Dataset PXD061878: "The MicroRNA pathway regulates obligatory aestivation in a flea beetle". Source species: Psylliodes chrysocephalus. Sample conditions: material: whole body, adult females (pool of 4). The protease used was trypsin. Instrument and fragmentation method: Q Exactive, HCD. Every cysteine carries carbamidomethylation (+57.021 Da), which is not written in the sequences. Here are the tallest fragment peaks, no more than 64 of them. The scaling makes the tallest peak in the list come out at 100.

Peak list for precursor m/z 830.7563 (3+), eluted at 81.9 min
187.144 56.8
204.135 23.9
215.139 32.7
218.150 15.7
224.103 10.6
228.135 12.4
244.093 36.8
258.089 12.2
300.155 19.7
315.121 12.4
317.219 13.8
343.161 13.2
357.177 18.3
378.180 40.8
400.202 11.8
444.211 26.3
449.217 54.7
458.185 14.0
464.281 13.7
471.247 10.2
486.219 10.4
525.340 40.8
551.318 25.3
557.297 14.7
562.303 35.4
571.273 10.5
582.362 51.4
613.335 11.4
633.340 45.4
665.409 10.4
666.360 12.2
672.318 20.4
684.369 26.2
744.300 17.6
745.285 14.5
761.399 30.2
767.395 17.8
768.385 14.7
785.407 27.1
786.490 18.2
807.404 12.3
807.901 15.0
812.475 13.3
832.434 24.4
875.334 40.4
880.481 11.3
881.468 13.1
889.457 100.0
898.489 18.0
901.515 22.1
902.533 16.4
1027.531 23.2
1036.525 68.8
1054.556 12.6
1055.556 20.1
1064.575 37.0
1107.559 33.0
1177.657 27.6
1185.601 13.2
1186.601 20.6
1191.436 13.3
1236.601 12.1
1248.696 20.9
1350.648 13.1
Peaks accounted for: 218.150 is y2, 378.180 is y3, 449.217 is y4, 562.303 is y5, 633.340 is y6, 761.399 is y7, 832.434 is y8, 889.457 is y9, 1036.525 is y10, 1107.559 is y11, 1236.601 is y12, 1350.648 is y13, 215.139 is b2, 444.211 is b4, 557.297 is b5, 672.318 is b6, 785.407 is b7, 898.489 is b8, 1027.531 is b9, 1186.601 is y22-NH3^2+, 767.395 is b7-H2O, 768.385 is b7-NH3, 880.481 is b8-H2O, 881.468 is b8-NH3, 187.144 is a2, 228.135 is internal LN, 244.093 is internal NE, 343.161 is internal LND, 357.177 is internal EIN, 458.185 is internal NDID, 471.247 is internal DLIE, 486.219 is internal EINE
Rank 1: TLNDIDLIEINEAFGAQALACAK
Estimated confidence: confident, 99%
Runners-up: none close
PTMs: only the fixed ones | Monoisotopic mass: 2489.2472 Da | Error: -0.0 ppm | Bond coverage: 19 of 22 | Species: Psylliodes chrysocephalus | Measured neutral mass: 2489.247 Da | Residues whose order the peaks leave open: T1-L2, N3-D4, A22-K23
Looks chimeric with: AEHDYAGMPCGIMDQFISFLGK, charge 3, m/z 829.71; its peaks: 204.135 is y2, 317.219 is y3, 551.318 is y5, 744.300 is b7, 875.334 is b8, 1054.556 is y9, 1185.601 is y10